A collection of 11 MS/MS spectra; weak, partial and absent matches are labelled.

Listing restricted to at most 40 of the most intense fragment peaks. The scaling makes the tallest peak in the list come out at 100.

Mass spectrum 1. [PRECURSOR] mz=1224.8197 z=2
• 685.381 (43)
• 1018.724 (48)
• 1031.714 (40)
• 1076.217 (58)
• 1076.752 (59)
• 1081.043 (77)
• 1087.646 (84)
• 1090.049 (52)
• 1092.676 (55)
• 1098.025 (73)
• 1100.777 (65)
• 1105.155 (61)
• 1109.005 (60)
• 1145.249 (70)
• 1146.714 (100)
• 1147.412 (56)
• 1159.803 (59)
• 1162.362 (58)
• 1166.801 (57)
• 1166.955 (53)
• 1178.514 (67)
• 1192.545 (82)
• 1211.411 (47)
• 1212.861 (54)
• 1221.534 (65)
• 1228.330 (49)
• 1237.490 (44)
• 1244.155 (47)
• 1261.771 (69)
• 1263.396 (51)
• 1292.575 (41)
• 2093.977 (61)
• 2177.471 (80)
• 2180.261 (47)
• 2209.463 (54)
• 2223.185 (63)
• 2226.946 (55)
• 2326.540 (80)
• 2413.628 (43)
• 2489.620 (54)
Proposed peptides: no confident match
Measured neutral mass: 2447.625 Da

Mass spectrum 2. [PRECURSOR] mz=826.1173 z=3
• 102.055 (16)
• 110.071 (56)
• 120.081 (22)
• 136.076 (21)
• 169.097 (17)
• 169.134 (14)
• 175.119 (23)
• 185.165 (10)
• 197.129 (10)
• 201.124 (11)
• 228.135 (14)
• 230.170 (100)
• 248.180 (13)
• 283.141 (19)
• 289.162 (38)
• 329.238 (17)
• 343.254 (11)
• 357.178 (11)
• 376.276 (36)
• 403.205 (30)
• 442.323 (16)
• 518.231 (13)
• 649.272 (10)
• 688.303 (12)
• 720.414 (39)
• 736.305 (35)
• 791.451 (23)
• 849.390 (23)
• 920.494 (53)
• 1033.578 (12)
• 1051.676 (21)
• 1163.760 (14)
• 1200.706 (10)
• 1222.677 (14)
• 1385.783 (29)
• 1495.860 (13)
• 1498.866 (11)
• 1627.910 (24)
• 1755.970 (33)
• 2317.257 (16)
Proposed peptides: not identified
Measured neutral mass: 2475.330 Da

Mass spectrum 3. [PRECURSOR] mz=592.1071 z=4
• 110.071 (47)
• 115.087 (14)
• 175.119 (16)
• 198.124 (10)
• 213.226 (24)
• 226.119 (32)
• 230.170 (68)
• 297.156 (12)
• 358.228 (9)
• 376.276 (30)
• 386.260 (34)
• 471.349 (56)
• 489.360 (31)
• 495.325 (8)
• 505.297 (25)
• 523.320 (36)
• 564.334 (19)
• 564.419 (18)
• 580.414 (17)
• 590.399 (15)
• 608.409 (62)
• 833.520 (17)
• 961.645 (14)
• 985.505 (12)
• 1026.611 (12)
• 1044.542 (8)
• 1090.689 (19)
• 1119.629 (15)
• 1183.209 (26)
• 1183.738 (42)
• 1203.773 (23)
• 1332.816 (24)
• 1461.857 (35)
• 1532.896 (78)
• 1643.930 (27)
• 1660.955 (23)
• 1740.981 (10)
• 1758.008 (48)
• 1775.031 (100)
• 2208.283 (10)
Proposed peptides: unidentified
Measured neutral mass: 2364.399 Da

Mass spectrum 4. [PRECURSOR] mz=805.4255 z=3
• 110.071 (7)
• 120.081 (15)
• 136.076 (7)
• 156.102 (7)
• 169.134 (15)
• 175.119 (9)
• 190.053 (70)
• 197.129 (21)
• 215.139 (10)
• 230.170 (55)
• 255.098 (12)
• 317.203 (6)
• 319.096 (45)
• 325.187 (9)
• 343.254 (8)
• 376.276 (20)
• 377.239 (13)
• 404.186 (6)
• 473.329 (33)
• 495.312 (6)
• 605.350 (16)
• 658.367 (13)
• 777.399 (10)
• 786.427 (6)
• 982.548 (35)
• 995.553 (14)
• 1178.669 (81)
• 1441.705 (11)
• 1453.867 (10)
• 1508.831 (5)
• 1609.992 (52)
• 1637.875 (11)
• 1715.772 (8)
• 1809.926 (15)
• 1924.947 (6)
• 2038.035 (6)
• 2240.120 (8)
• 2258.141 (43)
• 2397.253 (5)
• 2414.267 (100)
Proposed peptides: unidentified
Measured neutral mass: 2413.255 Da

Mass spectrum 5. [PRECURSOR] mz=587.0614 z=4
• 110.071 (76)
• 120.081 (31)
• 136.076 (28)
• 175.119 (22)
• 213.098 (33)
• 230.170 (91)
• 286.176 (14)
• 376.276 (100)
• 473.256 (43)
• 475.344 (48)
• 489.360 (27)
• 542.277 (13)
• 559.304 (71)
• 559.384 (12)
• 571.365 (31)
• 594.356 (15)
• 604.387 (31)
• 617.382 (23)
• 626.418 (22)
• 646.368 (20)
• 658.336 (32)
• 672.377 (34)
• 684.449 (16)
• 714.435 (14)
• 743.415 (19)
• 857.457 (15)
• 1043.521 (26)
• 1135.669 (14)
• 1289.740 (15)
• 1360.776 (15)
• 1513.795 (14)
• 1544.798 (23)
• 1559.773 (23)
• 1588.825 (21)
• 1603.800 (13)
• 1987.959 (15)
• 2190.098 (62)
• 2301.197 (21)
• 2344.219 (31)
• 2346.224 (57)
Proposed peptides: no peptide assigned
Measured neutral mass: 2344.216 Da

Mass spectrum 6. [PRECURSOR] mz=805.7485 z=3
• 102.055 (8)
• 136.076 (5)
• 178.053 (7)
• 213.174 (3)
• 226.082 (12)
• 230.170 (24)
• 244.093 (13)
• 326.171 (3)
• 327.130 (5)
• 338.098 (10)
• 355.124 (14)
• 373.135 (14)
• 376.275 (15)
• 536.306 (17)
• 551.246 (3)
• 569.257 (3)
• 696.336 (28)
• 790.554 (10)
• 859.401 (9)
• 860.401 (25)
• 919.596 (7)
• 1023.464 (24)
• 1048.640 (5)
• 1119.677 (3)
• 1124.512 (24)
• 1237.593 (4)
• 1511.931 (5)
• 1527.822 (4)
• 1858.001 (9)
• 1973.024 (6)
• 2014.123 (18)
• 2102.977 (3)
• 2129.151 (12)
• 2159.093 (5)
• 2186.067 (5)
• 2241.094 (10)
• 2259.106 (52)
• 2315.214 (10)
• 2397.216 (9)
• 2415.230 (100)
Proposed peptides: no reliable match
Measured neutral mass: 2414.224 Da

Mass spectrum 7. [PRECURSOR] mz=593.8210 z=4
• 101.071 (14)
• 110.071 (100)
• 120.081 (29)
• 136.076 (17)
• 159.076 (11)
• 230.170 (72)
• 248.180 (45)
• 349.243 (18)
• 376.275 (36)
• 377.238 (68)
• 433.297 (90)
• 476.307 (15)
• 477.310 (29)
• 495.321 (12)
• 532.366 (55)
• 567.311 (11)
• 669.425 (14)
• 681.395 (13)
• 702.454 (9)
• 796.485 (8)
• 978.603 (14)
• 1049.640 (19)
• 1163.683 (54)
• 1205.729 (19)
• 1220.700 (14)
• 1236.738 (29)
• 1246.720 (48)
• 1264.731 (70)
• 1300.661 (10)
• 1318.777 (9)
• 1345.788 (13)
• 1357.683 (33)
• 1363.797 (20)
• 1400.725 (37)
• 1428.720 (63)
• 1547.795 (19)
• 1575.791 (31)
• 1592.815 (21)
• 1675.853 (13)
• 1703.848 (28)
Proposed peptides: none found
Measured neutral mass: 2371.255 Da

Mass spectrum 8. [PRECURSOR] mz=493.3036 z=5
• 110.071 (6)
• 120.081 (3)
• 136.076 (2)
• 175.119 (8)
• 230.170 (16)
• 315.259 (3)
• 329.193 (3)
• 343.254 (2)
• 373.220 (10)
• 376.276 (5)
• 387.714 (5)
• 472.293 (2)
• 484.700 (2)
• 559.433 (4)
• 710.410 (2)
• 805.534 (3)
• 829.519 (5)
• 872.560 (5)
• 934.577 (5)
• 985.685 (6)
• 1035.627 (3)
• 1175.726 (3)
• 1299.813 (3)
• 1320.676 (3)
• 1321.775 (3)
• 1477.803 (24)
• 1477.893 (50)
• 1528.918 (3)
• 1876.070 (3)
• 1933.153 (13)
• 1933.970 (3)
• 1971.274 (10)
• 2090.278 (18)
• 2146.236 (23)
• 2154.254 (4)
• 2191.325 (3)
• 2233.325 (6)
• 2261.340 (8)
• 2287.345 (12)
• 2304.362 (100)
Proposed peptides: unidentified
Measured neutral mass: 2461.482 Da

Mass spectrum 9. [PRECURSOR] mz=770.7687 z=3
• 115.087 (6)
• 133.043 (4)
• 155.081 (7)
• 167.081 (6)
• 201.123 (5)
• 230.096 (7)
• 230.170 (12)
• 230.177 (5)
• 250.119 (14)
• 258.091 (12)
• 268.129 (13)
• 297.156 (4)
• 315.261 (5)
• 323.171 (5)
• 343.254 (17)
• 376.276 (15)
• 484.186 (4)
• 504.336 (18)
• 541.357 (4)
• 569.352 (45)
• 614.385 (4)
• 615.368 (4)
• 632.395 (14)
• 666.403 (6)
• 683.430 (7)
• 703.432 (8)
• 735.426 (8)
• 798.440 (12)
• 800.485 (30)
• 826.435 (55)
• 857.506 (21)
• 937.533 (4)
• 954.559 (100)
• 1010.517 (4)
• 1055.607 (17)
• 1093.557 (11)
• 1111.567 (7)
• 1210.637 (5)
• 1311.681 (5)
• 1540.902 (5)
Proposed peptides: no peptide assigned
Measured neutral mass: 2309.284 Da

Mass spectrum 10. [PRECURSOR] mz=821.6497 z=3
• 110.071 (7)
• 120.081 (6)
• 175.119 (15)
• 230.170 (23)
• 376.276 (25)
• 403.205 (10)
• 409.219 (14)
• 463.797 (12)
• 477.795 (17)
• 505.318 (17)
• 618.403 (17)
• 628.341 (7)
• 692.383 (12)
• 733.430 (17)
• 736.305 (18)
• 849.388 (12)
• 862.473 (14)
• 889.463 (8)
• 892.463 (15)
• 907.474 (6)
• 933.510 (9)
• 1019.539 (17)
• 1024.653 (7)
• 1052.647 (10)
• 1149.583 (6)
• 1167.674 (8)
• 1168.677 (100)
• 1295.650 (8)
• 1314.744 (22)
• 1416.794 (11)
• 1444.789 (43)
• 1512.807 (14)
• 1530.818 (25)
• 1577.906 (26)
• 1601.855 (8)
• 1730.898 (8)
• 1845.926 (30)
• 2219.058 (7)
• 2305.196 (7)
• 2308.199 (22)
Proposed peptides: unassigned
Measured neutral mass: 2461.927 Da

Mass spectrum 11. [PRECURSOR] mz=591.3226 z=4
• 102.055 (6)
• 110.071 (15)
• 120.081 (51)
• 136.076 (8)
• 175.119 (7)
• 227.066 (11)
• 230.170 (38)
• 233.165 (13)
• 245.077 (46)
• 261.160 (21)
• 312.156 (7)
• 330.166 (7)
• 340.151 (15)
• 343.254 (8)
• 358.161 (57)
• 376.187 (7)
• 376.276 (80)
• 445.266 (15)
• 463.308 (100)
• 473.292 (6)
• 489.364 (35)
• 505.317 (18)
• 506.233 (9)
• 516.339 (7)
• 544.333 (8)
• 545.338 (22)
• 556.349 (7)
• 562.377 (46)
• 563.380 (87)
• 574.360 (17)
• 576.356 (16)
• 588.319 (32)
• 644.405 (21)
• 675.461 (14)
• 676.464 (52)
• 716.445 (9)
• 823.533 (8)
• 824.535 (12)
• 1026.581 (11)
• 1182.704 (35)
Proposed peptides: unassigned
Measured neutral mass: 2361.261 Da

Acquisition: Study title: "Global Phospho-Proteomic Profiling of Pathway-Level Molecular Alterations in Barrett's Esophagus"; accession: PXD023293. Sampled organism(s): Homo sapiens. The digesting enzyme was trypsin. What were the spectra measured on? Q Exactive HF-X. Fragments with a clear isotope pattern were recalculated as singly charged ions.